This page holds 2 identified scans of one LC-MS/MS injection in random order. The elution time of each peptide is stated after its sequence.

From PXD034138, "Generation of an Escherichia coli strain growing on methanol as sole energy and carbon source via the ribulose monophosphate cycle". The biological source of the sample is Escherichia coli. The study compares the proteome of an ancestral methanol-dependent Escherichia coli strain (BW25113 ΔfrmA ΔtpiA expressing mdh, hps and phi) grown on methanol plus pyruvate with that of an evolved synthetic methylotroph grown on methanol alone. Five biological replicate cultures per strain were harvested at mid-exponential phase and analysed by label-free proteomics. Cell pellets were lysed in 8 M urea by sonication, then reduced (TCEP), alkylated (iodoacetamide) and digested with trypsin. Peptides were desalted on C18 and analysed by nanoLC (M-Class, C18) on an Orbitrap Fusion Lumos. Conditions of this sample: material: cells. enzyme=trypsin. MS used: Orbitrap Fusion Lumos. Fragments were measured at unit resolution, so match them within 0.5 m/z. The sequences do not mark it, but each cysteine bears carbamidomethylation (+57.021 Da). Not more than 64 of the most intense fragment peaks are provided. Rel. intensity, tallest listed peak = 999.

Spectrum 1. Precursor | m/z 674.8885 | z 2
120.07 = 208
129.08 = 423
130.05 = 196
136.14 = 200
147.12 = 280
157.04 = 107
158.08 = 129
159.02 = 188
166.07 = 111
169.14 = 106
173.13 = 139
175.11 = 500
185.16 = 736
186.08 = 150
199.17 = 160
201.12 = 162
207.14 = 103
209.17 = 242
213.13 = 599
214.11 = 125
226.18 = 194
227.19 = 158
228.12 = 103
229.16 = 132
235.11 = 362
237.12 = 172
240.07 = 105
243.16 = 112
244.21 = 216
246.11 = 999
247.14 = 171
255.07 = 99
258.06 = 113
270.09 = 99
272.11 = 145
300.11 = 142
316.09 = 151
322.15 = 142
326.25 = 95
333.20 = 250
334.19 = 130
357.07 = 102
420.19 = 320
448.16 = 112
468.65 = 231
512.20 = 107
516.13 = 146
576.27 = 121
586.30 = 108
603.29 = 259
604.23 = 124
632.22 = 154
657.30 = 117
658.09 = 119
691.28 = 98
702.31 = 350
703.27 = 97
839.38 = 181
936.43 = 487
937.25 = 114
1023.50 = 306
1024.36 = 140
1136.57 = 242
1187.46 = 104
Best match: VLISPHVNKDAR (confidence 0.99)
Explained peaks:
175.11,y1+
246.11,y2+
603.29,y5+
702.31,y6+
839.38,y7+
420.19,y7++
936.43,y8+
1023.50,y9+
512.20,y9++
1136.57,y10+
213.13,b2+
326.25,b3+
157.04,y1-H2O+
158.08,y1-NH3+
586.30,y5-NH3+
185.16,a2+
604.23,y5+ isotope
703.27,y6+ isotope
937.25,y8+ isotope
1024.36,y9+ isotope
Recorded at 74.3 min

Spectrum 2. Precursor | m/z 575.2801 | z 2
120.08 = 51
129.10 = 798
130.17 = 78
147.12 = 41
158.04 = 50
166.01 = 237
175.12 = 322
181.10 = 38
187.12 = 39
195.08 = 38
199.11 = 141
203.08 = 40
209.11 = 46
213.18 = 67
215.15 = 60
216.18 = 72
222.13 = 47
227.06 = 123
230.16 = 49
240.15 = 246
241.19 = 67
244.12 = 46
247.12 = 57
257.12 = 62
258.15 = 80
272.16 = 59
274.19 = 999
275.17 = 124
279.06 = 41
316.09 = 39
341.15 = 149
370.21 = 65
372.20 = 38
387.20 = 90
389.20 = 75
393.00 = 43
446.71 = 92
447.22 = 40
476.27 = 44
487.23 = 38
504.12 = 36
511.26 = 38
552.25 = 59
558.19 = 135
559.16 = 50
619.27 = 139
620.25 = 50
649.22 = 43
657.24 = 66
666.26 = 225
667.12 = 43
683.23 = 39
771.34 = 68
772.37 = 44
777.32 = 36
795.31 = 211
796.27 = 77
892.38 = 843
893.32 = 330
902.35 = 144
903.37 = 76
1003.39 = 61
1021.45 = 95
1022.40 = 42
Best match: KEPENYDVR (confidence 0.99)
Explained peaks:
175.12,y1+
274.19,y2+
389.20,y3+
552.25,y4+
666.26,y5+
795.31,y6+
892.38,y7+
446.71,y7++
1021.45,y8+
511.26,y8++
258.15,b2+
158.04,y1-NH3+
257.12,y2-NH3+
372.20,y3-NH3+
649.22,y5-NH3+
777.32,y6-H2O+
1003.39,y8-H2O+
240.15,b2-H2O+
230.16,a2+
667.12,y5+ isotope
796.27,y6+ isotope
893.32,y7+ isotope
1022.40,y8+ isotope
Recorded at 39.5 min